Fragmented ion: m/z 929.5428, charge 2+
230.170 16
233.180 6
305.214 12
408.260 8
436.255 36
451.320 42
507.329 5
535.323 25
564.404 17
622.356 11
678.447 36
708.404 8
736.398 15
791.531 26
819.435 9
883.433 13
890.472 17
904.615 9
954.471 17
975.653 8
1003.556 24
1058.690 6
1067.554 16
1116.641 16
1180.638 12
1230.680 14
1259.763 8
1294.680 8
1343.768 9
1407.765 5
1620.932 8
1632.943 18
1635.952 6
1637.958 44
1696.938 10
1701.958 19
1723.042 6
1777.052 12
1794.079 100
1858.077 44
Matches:
  [+304.2071]-MVSNM[+15.9949]AIINIK[+304.2071] (high, 99%)
Modifications: a TMTpro tag on the N-terminus, oxidation on M5 and a TMTpro tag on K11
Molecular formula: C69[13C]14H146N16[15N]4O22S2
Calculated monoisotopic mass: 1857.0713 Da
Mass error: -0.1 ppm
Share of listed intensity explained: 66%
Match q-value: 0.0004
Precursor neutral mass: 1857.071 Da
Assignments: 451.320 -> y1, 564.404 -> y2, 678.447 -> y3, 791.531 -> y4, 904.615 -> y5, 975.653 -> y6, 436.255 -> b1, 535.323 -> b2, 622.356 -> b3, 736.398 -> b4, 883.433 -> b5, 954.471 -> b6, 1067.554 -> b7, 1180.638 -> b8, 1294.680 -> b9, 1407.765 -> b10, 1058.690 -> y7-64, 1259.763 -> y9-64, 819.435 -> b5-64, 890.472 -> b6-64, 1003.556 -> b7-64, 1116.641 -> b8-64, 1230.680 -> b9-64, 1343.768 -> b10-64, 408.260 -> a1, 507.329 -> a2, 708.404 -> a4, 1858.077 -> p, 305.214 -> tag ion

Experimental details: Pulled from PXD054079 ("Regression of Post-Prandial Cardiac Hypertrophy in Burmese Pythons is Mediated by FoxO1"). The origin of the sample is Python bivittatus. Recorded for this sample: material: heart ventricle tissue; mixed: pooled feeding timepoints (TMT multiplex). Digestion was done with trypsin. Source instrument: Q Exactive HF-X. These are deconvoluted peaks, so an ion of higher charge, the precursor included, can appear at its 1+ m/z.